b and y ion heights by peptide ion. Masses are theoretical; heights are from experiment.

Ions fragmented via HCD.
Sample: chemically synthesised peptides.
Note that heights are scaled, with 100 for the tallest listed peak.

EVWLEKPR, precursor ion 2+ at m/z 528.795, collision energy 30
175.119 5 y1
229.118 13 b2
272.172 24 y2
321.700 6 y5++
400.267 22 y3
414.740 66 y6++
415.198 8 b3
464.274 9 y7++
528.282 16 b4
529.309 100 y4
642.393 50 y5
657.324 1 b5
828.473 54 y6
882.472 1 b7
927.541 1 y7

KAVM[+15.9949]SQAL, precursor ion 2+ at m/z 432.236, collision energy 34
132.102 100 y1
200.139 5 b2
203.139 36 y2
223.625 8 b4++
267.141 9 b5++
299.208 15 b3
331.171 9 b6++
366.689 8 b7++
418.230 1 y4
446.243 23 b4
533.275 8 b5
565.265 2 y5
661.334 36 b6
732.371 28 b7

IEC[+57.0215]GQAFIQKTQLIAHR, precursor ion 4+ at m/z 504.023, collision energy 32
175.119 47 y1
243.134 51 b2
248.653 10 y4++
312.178 23 y2
369.224 7 y6++
383.215 98 y3
403.165 12 b3
419.748 5 y7++
452.270 8 y11+++
460.186 4 b4
483.796 34 y8++
496.299 66 y4
547.825 58 y9++
588.245 15 b5
590.986 25 y15+++
604.367 100 y10++
609.383 38 y5
638.821 7 b11++
659.282 19 b6
677.901 76 y11++
713.420 68 y12++
737.442 20 y6
777.449 9 y13++
805.960 29 y14++
838.489 40 y7
966.584 11 y8

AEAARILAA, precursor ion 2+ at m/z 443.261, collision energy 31
161.092 16 y2
201.087 31 b2
250.135 2 b5++
272.124 3 b3
274.176 1 y3
306.677 2 b6++
343.161 1 b4
499.262 15 b5
543.361 6 y5
612.346 17 b6
614.398 21 y6
685.436 100 y7
725.430 20 b7
796.468 11 b8
814.478 8 y8

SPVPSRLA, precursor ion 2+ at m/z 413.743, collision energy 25
185.092 18 b2
272.166 7 y5++
284.160 16 b3
321.700 4 y6++
369.219 1 b7++
370.227 5 y7++
446.272 2 y4
543.325 100 y5
642.393 15 y6
737.430 1 b7
739.446 1 y7

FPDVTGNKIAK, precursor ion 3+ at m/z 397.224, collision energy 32
147.113 82 y1
166.121 1 y3++
218.150 91 y2
230.168 2 y4++
245.128 11 b2
287.190 3 y5++
315.700 5 y6++
331.234 34 y3
360.155 14 b3
366.224 41 y7++
415.758 14 y8++
459.224 5 b4
459.329 19 y4
473.272 27 y9++
521.798 30 y10++
573.372 11 y5
617.293 1 b6
630.393 55 y6
731.441 100 y7
830.509 27 y8
945.536 36 y9

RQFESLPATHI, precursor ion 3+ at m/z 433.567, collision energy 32
132.102 12 y1
269.161 51 y2
269.653 45 y5++
281.143 2 b4++
285.167 12 b2
324.659 2 b5++
370.208 26 y3
432.235 20 b3
441.246 22 y4
538.298 75 y5
561.278 43 b4
648.310 100 b5
738.414 3 y7
761.394 15 b6

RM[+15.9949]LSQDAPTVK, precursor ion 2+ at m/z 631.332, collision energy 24
147.113 17 y1
246.181 12 y2
347.229 2 y3
409.695 5 b7++
444.282 26 y4
458.221 5 b8++
508.745 9 b9++
515.319 100 y5
558.279 4 b10++
747.345 94 b6
818.383 45 b7
1016.483 19 b9
1105.556 3 y10
1115.551 24 b10